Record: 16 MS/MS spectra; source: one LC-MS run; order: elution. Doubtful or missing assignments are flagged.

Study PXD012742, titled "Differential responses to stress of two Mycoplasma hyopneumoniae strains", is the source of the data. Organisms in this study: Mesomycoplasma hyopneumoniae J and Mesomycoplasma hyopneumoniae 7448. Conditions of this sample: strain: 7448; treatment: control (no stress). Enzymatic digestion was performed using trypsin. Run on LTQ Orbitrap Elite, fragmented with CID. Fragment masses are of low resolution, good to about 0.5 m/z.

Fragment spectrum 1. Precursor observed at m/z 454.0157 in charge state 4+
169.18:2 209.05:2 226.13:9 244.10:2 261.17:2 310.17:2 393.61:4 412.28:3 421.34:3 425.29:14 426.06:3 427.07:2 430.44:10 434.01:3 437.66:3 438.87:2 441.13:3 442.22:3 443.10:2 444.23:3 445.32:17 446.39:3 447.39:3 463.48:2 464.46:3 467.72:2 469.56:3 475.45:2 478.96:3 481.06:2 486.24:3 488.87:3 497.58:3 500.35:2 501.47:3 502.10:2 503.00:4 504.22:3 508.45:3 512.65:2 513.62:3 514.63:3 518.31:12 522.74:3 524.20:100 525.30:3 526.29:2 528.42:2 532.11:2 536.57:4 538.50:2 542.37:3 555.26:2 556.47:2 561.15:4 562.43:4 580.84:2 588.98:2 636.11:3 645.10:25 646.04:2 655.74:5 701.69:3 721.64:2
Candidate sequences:
1. DKPAIPTRVGFKIENK (confidence 95%)
Calculated mass: 1812.0258 Da
Backbone bonds with an ion: 4 of 15
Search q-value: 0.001
Order not shown by the fragments: D1-K2, P3-A4, P6-E14, N15-K16
Fragment ions:
| m/z | ion |
|---|---|
| 524.20 | y14³⁺ |
| 645.10 | y11²⁺ |
| 430.44 | y11³⁺ |
| 226.13 | b2-H2O |
| 412.28 | b4 |
| 261.17 | y2 |

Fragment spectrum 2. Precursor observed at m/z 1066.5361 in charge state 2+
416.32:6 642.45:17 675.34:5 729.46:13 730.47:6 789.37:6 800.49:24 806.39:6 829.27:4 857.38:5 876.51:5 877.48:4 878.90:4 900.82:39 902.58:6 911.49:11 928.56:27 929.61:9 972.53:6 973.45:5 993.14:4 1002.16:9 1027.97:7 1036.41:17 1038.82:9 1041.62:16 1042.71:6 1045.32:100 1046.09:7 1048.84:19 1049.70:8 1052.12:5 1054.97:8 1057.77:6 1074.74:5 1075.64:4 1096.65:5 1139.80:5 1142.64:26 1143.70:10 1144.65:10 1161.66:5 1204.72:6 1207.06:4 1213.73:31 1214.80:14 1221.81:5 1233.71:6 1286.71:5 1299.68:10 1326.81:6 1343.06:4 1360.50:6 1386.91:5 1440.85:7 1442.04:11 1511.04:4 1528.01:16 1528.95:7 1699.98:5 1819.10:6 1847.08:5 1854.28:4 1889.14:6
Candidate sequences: not identified

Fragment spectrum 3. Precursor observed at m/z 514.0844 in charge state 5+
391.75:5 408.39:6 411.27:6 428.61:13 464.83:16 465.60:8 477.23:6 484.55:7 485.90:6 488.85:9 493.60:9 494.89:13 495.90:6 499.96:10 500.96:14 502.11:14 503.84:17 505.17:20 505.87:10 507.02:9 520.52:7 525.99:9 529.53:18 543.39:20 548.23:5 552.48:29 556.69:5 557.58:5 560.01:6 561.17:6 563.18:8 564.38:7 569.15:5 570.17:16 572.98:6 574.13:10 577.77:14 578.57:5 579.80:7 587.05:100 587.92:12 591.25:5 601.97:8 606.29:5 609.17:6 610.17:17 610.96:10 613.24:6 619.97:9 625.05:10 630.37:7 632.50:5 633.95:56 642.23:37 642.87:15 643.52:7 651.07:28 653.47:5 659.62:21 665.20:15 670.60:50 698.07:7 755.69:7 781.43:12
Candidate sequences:
1. KPNAYSGKGISYQDEILKLKEGK (confidence 65%)
Fragment ions:
| m/z | ion |
|---|---|
| 587.05 | y10²⁺ |
| 633.95 | b12²⁺ |
| 552.48 | b11²⁺ |
| 651.07 | y11²⁺ |
| 411.27 | b4 |

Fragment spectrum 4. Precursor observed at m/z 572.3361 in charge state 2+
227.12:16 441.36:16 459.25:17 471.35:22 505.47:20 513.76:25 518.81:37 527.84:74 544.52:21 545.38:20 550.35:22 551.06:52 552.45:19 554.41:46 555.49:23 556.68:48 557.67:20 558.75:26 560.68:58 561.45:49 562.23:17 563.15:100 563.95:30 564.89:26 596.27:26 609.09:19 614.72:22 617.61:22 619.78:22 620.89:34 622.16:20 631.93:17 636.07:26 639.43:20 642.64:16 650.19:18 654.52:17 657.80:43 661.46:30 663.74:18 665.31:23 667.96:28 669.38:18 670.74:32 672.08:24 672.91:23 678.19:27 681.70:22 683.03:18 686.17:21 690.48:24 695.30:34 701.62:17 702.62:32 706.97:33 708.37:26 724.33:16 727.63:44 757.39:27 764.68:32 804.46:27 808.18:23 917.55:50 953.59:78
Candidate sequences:
1. LLIDEQKITA (confidence 55%)
Fragment ions:
| m/z | ion |
|---|---|
| 563.15 | parent-H2O²⁺ |
| 953.59 | b8 |
| 527.84 | b9²⁺ |
| 560.68 | y5 |
| 917.55 | y8 |
| 804.46 | y7 |
| 459.25 | y8²⁺ |
| 227.12 | b2 |

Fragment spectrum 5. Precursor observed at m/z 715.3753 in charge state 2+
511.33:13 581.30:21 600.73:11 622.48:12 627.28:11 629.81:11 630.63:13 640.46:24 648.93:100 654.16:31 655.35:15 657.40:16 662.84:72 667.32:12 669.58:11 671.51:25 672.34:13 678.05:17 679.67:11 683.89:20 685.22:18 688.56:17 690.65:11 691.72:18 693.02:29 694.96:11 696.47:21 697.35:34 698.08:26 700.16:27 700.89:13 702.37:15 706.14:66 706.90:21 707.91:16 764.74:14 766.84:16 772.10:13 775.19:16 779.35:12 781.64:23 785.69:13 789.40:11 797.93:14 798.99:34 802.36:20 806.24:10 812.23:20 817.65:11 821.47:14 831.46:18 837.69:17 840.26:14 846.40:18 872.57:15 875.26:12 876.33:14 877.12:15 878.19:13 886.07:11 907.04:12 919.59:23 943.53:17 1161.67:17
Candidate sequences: not identified

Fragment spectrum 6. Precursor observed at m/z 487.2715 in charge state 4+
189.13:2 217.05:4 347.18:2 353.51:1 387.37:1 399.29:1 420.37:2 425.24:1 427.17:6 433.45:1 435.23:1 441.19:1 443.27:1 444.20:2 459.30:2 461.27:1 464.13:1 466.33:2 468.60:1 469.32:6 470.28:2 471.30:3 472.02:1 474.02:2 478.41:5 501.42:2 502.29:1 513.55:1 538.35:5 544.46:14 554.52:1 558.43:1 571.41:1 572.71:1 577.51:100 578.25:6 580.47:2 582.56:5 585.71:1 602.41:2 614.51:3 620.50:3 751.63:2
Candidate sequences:
1. SEVENELKAKLPNISFK (confidence 60%)
Fragment ions:
| m/z | ion |
|---|---|
| 577.51 | y15³⁺ |
| 544.46 | y14³⁺ |
| 427.17 | b4-H2O |
| 217.05 | b2 |
| 620.50 | y16³⁺ |
| 189.13 | a2 |

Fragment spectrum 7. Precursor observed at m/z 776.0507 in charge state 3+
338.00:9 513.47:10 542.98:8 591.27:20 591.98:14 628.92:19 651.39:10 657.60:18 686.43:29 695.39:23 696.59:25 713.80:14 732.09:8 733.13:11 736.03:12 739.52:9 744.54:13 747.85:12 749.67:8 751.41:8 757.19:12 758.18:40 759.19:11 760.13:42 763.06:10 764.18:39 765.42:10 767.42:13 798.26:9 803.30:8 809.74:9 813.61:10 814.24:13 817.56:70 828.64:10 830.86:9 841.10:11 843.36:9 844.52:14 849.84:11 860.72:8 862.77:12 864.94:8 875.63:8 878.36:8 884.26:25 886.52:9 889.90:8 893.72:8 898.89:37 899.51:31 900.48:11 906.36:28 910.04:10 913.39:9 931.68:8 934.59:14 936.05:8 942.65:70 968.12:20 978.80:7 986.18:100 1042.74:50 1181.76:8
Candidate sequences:
1. ELLSSYDFDGDNTPIIRGSAR (confidence 90%)
Calculated mass: 2325.1237 Da
Backbone bonds with an ion: 8 of 20
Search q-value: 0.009
Order not shown by the fragments: E1-L2, D9-D11, N12-R21
Fragment ions:
| m/z | ion |
|---|---|
| 986.18 | y18²⁺ |
| 817.56 | y15²⁺ |
| 942.65 | y17²⁺ |
| 1042.74 | y19²⁺ |
| 760.13 | y14²⁺ |
| 898.89 | y16²⁺ |
| 686.43 | y13²⁺ |
| 628.92 | y12²⁺ or y17³⁺ |
| 542.98 | y10²⁺ |

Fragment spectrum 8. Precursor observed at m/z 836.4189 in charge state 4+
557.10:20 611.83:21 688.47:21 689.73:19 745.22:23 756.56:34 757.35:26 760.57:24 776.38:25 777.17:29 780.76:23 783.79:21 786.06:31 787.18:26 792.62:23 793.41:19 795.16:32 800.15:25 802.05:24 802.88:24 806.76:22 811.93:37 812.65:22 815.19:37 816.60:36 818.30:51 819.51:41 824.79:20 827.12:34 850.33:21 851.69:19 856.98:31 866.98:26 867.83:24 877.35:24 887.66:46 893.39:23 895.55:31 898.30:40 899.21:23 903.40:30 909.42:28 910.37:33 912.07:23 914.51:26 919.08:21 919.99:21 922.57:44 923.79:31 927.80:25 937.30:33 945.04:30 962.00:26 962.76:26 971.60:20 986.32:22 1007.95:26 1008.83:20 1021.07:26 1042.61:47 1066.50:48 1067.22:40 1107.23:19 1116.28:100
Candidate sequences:
1. SMTSGRGTYQMQFNHYEIVPKNISDVIVK (confidence 55%)
Fragment ions:
| m/z | ion |
|---|---|
| 1116.28 | b19²⁺ |
| 1066.50 | b18²⁺ or b28³⁺ |
| 887.66 | y8 |
| 795.16 | b14²⁺ |
| 1007.95 | y17²⁺ |

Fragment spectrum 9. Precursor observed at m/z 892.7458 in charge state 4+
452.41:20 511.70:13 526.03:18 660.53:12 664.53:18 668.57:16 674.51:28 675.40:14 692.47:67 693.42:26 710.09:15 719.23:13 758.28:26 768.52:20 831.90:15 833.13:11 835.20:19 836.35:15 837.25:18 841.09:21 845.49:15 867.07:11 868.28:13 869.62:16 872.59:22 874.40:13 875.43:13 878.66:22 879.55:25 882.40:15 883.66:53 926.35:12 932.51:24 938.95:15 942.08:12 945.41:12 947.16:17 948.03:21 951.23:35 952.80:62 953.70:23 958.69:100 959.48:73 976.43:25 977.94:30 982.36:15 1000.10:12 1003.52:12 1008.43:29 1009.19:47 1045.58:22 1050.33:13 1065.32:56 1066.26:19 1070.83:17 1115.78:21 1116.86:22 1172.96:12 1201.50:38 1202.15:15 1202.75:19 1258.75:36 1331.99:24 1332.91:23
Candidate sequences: unknown

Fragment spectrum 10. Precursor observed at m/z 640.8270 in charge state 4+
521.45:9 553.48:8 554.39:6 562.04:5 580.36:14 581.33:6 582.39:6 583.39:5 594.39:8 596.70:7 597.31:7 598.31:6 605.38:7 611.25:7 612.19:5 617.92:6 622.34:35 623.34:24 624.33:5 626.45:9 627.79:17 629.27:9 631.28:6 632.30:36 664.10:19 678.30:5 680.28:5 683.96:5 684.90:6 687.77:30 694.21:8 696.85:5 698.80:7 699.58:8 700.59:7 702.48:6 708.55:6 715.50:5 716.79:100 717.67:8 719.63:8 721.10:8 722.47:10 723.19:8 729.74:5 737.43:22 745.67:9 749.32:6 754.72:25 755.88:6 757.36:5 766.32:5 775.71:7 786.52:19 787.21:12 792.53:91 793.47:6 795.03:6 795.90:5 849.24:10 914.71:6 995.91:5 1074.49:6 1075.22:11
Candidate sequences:
1. GQNLSAYEFLADIKSGFFPGDKR (confidence 65%)
Fragment ions:
| m/z | ion |
|---|---|
| 716.79 | y19³⁺ |
| 792.53 | y21³⁺ |
| 687.77 | y18³⁺ |
| 754.72 | y20³⁺ |
| 626.45 | y11²⁺ |
| 719.63 | y13²⁺ or y6 |
| 683.96 | y12²⁺ |

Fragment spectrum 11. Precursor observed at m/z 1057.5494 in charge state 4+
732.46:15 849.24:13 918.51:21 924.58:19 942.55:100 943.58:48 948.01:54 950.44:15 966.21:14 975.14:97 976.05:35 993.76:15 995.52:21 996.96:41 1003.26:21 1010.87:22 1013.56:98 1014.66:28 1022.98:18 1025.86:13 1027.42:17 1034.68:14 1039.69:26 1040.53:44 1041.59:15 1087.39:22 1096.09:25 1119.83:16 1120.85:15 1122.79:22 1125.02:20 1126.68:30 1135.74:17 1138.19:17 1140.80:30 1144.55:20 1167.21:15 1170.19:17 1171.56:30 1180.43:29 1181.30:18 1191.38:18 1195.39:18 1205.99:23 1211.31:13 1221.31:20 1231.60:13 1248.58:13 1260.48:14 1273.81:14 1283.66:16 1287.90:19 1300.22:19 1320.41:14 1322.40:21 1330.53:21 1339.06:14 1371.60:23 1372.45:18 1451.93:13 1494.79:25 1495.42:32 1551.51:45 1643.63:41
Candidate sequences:
1. TTDVTGGIEFEPGREM(ox)VIPGDNVDLTVELIAPIAVEQGTK (confidence 85%)
Calculated mass: 4226.1304 Da
Backbone bonds with an ion: 9 of 39
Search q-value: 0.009
Order not shown by the fragments: T1-V17, P19-D24, T26-E28, P32-I33, A34-K40
Fragment ions:
| m/z | ion |
|---|---|
| 942.55 | y9 |
| 1013.56 | y10 |
| 975.14 | b18²⁺ |
| 943.58 | y9 13C |
| 1551.51 | b29²⁺ |
| 1643.63 | b31²⁺ |
| 1126.68 | y11 |
| 1014.66 | y10 13C |
| 1494.79 | b28²⁺ |
| 995.52 | y10-H2O |
| 918.51 | b17²⁺ |
| 1330.53 | b25²⁺ |
| 924.58 | y9-H2O |
| 732.46 | y7 |
| 1273.81 | b24²⁺ |

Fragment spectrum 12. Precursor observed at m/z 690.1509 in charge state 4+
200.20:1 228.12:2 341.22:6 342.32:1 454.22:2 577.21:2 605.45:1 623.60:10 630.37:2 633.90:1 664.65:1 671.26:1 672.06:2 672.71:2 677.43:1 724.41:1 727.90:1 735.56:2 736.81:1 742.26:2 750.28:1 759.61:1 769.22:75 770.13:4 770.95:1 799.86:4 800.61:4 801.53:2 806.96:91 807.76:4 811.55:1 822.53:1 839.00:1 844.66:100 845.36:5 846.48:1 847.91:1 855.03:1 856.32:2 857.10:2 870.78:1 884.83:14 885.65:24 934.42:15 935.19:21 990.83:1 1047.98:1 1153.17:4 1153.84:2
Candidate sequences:
1. NLILPINGLASIGEIKDKAFSQIFR (confidence 75%)
Fragment ions:
| m/z | ion |
|---|---|
| 341.22 | b3 |
| 228.12 | b2 |

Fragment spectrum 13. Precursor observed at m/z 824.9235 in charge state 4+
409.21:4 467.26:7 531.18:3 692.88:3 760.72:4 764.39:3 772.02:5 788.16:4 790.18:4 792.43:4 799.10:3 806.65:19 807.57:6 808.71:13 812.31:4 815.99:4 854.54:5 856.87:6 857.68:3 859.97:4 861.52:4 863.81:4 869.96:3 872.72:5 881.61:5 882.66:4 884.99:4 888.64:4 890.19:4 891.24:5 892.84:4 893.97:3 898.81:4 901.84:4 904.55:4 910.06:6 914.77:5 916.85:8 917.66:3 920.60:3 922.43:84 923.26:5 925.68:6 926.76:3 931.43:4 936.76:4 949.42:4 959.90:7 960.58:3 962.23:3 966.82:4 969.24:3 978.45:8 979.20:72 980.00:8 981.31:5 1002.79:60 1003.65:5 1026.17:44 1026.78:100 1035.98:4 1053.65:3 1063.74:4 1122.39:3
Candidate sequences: unidentified

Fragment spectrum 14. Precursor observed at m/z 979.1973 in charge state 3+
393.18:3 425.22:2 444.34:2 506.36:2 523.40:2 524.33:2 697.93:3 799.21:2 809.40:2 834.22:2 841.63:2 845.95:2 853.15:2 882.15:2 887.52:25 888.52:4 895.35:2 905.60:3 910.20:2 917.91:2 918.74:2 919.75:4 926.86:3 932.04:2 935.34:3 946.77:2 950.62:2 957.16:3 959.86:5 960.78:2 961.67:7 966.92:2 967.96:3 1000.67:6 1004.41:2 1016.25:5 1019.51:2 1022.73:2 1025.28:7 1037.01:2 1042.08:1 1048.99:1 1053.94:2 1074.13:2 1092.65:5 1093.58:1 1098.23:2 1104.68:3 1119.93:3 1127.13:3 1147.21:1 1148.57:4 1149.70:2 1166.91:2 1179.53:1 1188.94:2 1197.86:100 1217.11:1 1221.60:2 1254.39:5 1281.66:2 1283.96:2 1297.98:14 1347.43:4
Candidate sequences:
1. EIVSLPIFDNFDFRELIPVSNPFVK (confidence 90%)
Calculated mass: 2934.5531 Da
Backbone bonds with an ion: 9 of 24
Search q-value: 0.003
Order not shown by the fragments: E1-I2, P6-I7, F8-D9, N10-L16, P18-P22, F23-K25
Fragment ions:
| m/z | ion |
|---|---|
| 1197.86 | y20²⁺ |
| 887.52 | y8 |
| 1297.98 | y22²⁺ |
| 961.67 | y16²⁺ |
| 1025.28 | b17²⁺ |
| 1000.67 | y9 |
| 1254.39 | y21²⁺ |
| 1092.65 | y18²⁺ |
| 888.52 | y8 13C |
| 1347.43 | y23²⁺ |
| 393.18 | y3 |
| 524.33 | b5-H2O |
| 444.34 | y8²⁺ |

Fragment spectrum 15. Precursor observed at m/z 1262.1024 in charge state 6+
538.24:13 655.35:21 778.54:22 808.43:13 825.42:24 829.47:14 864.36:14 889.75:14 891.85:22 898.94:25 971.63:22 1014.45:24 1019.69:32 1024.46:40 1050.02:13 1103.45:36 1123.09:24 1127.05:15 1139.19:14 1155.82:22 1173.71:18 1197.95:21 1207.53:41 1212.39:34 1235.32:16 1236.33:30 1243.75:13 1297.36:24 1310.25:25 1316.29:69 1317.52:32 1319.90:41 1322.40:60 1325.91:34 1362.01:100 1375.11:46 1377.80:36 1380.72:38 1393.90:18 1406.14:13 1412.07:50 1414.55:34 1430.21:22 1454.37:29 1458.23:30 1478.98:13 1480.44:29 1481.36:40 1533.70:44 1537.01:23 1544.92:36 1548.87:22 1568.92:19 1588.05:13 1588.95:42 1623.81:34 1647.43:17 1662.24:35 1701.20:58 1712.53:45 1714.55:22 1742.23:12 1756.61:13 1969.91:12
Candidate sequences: unidentified

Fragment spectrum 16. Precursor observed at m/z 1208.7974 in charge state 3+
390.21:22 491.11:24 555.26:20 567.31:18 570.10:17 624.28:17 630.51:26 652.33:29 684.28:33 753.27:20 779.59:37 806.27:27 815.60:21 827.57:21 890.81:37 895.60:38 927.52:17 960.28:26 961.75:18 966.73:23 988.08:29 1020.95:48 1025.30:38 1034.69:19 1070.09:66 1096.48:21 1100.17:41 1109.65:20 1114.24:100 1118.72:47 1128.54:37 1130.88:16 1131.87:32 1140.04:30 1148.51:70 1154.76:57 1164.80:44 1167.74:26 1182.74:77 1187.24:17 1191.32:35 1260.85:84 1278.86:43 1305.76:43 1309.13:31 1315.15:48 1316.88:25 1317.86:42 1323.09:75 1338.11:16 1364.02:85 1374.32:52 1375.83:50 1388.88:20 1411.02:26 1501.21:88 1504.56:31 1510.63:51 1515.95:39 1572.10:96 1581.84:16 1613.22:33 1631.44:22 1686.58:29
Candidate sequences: unknown